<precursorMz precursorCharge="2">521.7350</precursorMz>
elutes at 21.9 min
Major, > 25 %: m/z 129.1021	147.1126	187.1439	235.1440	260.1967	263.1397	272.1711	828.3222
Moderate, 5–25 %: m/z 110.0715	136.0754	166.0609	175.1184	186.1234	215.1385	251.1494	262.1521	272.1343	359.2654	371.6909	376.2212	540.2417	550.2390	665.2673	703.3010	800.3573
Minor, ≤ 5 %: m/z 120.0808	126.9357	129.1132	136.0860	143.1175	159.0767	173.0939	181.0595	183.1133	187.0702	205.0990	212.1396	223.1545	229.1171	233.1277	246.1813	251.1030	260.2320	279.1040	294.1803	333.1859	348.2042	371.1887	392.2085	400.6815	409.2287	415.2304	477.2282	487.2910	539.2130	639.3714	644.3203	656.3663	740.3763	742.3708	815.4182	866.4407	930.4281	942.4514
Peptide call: TLYDGC[+57.0215]ASR, 99%
Modifications: carbamidomethylation on C6; Theoretical neutral mass: 1041.4549 Da; Precursor mass error: +0.5 ppm; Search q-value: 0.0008; Source protein: Collagen alpha-1(XI) chain (COL11A1, P12107); Position in protein: 1752-1760; Species: Homo sapiens; Order taken from the database: T1-L2, G5-C6
Peak annotations: 187.1439 = a(2), 828.3222 = y(7), 136.0754 = immonium Y, 550.2390 = y(5), 175.1184 = y(1), 665.2673 = y(6), 262.1521 = y(2), 215.1385 = b(2), 129.1132 = immonium R, 333.1859 = y(3)

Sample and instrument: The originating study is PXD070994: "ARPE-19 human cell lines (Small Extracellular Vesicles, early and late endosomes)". Biological source: Homo sapiens. The study asks how LAMP2A, whose levels decline with aging, affects endosomal maturation, the protein content of endosomes and the exosome pathway in retinal pigment epithelial cells. Wild-type and knockout ARPE-19 cells were compared by label-free proteomics of small extracellular vesicles, early endosomes and late endosomes. Experimental condition: strain: ARPE-19; material: small extracellular vesicles. Protein digestion was performed with trypsin. Spectra were acquired on Q Exactive HF.